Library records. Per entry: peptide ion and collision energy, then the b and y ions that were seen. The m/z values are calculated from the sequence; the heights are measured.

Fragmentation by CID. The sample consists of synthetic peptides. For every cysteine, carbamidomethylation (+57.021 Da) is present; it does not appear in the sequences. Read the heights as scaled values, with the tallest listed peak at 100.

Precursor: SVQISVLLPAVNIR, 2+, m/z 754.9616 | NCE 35
288.203 = 2% = y2
315.166 = 2% = b3
402.246 = 6% = y3
428.250 = 3% = b4
448.290 = 4% = y8^2
501.314 = 3% = y4
515.282 = 4% = b5
541.340 = 1% = y10^2
572.352 = 2% = y5
614.351 = 9% = b6
661.911 = 7% = y12^2
669.404 = 100% = y6
711.446 = 7% = y13^2
727.435 = 55% = b7
782.488 = 32% = y7
840.519 = 46% = b8
895.572 = 35% = y8
937.572 = 1% = b9
994.641 = 6% = y9
1008.609 = 2% = b10
1081.673 = 11% = y10
1107.677 = 4% = b11
1194.757 = 2% = y11
1221.720 = 1% = b12
1334.804 = 1% = b13

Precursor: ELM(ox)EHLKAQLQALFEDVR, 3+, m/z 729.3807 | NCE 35
243.134 = 1% = b2
274.187 = 38% = y2
333.166 = 1% = y5^2
385.181 = 1% = b6^2
389.214 = 4% = y3
389.708 = 4% = y6^2
390.169 = 2% = b3
425.227 = 1% = y7^2
449.229 = 1% = b7^2
489.256 = 2% = y8^2
518.257 = 5% = y4
519.212 = 3% = b4
545.798 = 3% = y9^2
605.318 = 5% = b10^2
645.346 = 3% = y11^2
656.271 = 4% = b5
665.325 = 31% = y5
669.348 = 9% = b11^2
704.866 = 22% = b12^2
709.394 = 14% = y12^2
761.408 = 12% = b13^2
765.936 = 7% = y13^2
769.355 = 10% = b6
778.409 = 22% = y6
834.465 = 14% = y14^2
834.943 = 14% = b14^2
849.446 = 29% = y7
897.450 = 4% = b7
899.464 = 14% = b15^2
956.977 = 100% = b16^2
968.487 = 4% = b8
972.504 = 9% = y16^2
977.505 = 14% = y8
1006.512 = 4% = b17^2
1090.589 = 5% = y9
1096.546 = 3% = b9
1209.630 = 3% = b10
1218.648 = 1% = y10
1289.685 = 1% = y11
1408.725 = 1% = b12
1417.780 = 1% = y12
1521.809 = 1% = b13

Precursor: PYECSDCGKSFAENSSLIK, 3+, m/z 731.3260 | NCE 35
260.197 = 3% = y2
261.123 = 7% = b2
274.176 = 1% = y5^2
331.198 = 1% = y6^2
373.281 = 3% = y3
390.166 = 9% = b3
395.719 = 1% = y7^2
431.237 = 1% = y8^2
460.313 = 3% = y4
504.772 = 2% = y9^2
547.345 = 7% = y5
548.288 = 4% = y10^2
549.205 = 4% = b9^2
550.197 = 7% = b4
592.721 = 7% = b10^2
612.335 = 5% = y11^2
637.229 = 5% = b5
640.846 = 7% = y12^2
661.388 = 15% = y6
666.255 = 7% = b11^2
701.774 = 12% = b12^2
720.861 = 42% = y13^2
752.256 = 18% = b6
766.295 = 5% = b13^2
778.375 = 6% = y14^2
790.430 = 14% = y7
821.891 = 14% = y15^2
861.468 = 21% = y8
866.833 = 4% = b15^2
901.906 = 48% = y16^2
912.286 = 11% = b7
966.891 = 100% = b17^2
969.308 = 7% = b8
1008.536 = 12% = y9
1095.568 = 18% = y10
1097.403 = 9% = b9
1223.663 = 1% = y11
1280.684 = 1% = y12
1331.503 = 1% = b11
1402.540 = 1% = b12
1531.583 = 1% = b13
1645.626 = 1% = b14
1931.847 = 1% = y17

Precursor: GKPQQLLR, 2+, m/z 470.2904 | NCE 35
175.119 = 4% = y1
186.124 = 14% = b2
206.121 = 1% = b4^2
265.176 = 1% = y4^2
270.150 = 1% = b5^2
283.176 = 1% = b3
288.203 = 2% = y2
329.206 = 1% = y5^2
377.732 = 100% = y6^2
383.235 = 1% = b7^2
401.287 = 2% = y3
411.235 = 1% = b4
529.346 = 7% = y4
539.294 = 1% = b5
652.378 = 1% = b6
657.404 = 3% = y5
754.457 = 72% = y6
765.462 = 3% = b7

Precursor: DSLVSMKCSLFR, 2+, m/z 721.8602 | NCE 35
203.066 = 1% = b2
316.150 = 12% = b3
322.187 = 4% = y2
381.197 = 1% = b7^2
405.718 = 3% = y6^2
415.219 = 5% = b4
435.271 = 2% = y3
461.212 = 1% = b8^2
471.238 = 4% = y7^2
502.251 = 3% = b5
514.754 = 16% = y8^2
522.303 = 11% = y4
561.270 = 1% = b10^2
564.289 = 26% = y9^2
620.831 = 15% = y10^2
633.291 = 2% = b6
664.347 = 52% = y11^2
682.334 = 46% = y5
761.386 = 1% = b7
810.429 = 36% = y6
921.417 = 4% = b8
941.470 = 25% = y7
1008.449 = 1% = b9
1028.502 = 100% = y8
1121.533 = 2% = b10
1127.570 = 16% = y9
1240.654 = 1% = y10
1268.601 = 2% = b11

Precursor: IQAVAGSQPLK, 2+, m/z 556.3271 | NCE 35
242.150 = 40% = b2
260.197 = 1% = y2
313.187 = 28% = b3
315.184 = 1% = y6^2
350.703 = 1% = y7^2
357.250 = 17% = y3
400.237 = 1% = y8^2
412.255 = 22% = b4
483.293 = 19% = b5
485.308 = 3% = y4
499.785 = 8% = y10^2
540.314 = 4% = b6
572.340 = 7% = y5
627.346 = 3% = b7
629.362 = 44% = y6
700.399 = 62% = y7
755.405 = 10% = b8
799.467 = 29% = y8
852.457 = 1% = b9
870.504 = 100% = y9
965.541 = 8% = b10
998.563 = 1% = y10

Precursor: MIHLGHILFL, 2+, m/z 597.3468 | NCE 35
245.132 = 1% = b2
279.170 = 23% = y2
345.181 = 1% = b6^2
350.213 = 1% = y6^2
382.191 = 5% = b3
392.254 = 4% = y3
401.723 = 7% = b7^2
406.755 = 1% = y7^2
458.265 = 30% = b8^2
475.285 = 24% = y8^2
495.275 = 5% = b4
505.338 = 1% = y4
531.799 = 100% = b9^2
531.827 = 100% = y9^2
552.296 = 2% = b5
642.397 = 1% = y5
689.355 = 4% = b6
699.419 = 5% = y6
802.439 = 12% = b7
812.503 = 4% = y7
915.523 = 38% = b8
949.562 = 6% = y8
1062.592 = 3% = b9
1062.646 = 3% = y9

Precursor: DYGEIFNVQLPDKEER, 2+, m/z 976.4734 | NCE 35
279.098 = 1% = b2
304.162 = 8% = y2
336.119 = 2% = b3
433.204 = 4% = y3
465.162 = 10% = b4
557.299 = 1% = y9^2
561.299 = 39% = y4
578.246 = 6% = b5
614.320 = 4% = y10^2
676.326 = 4% = y5
687.854 = 13% = y11^2
725.314 = 4% = b6
744.396 = 18% = y12^2
760.375 = 1% = b13^2
773.379 = 100% = y6
808.918 = 4% = y13^2
837.428 = 8% = y14^2
839.357 = 4% = b7
886.463 = 40% = y7
889.418 = 1% = b15^2
918.960 = 85% = y15^2
938.425 = 19% = b8
1014.521 = 44% = y8
1066.484 = 6% = b9
1113.590 = 25% = y9
1179.568 = 13% = b10
1227.633 = 31% = y10
1276.621 = 1% = b11
1374.701 = 32% = y11
1391.648 = 2% = b12
1487.785 = 4% = y12
1519.743 = 1% = b13
1616.828 = 1% = y13
1648.785 = 6% = b14
1673.849 = 1% = y14
1777.828 = 3% = b15

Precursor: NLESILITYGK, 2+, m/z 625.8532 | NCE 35
204.134 = 3% = y2
228.134 = 24% = b2
357.177 = 17% = b3
367.198 = 24% = y3
404.252 = 1% = y7^2
444.209 = 6% = b4
447.768 = 1% = y8^2
468.245 = 44% = y4
512.290 = 2% = y9^2
557.293 = 12% = b5
568.832 = 6% = y10^2
581.329 = 36% = y5
670.377 = 18% = b6
694.413 = 49% = y6
783.461 = 19% = b7
807.497 = 14% = y7
884.509 = 17% = b8
894.529 = 58% = y8
1023.572 = 100% = y9
1047.572 = 3% = b9
1104.594 = 2% = b10
1136.656 = 1% = y10

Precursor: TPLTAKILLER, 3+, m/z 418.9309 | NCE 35
175.119 = 15% = y1
199.108 = 18% = b2
209.126 = 1% = y3^2
265.668 = 5% = y4^2
304.162 = 10% = y2
306.689 = 3% = b6^2
312.192 = 8% = b3
322.211 = 14% = y5^2
363.231 = 9% = b7^2
386.258 = 5% = y6^2
413.239 = 45% = b4
417.246 = 1% = y3
472.300 = 32% = y8^2
476.315 = 4% = b9^2
484.277 = 4% = b5
528.842 = 100% = y9^2
530.330 = 43% = y4
540.837 = 2% = b10^2
577.369 = 43% = y10^2
612.372 = 13% = b6
643.414 = 9% = y5
725.456 = 6% = b7
771.509 = 1% = y6
838.540 = 1% = b8
842.546 = 1% = y7
943.594 = 1% = y8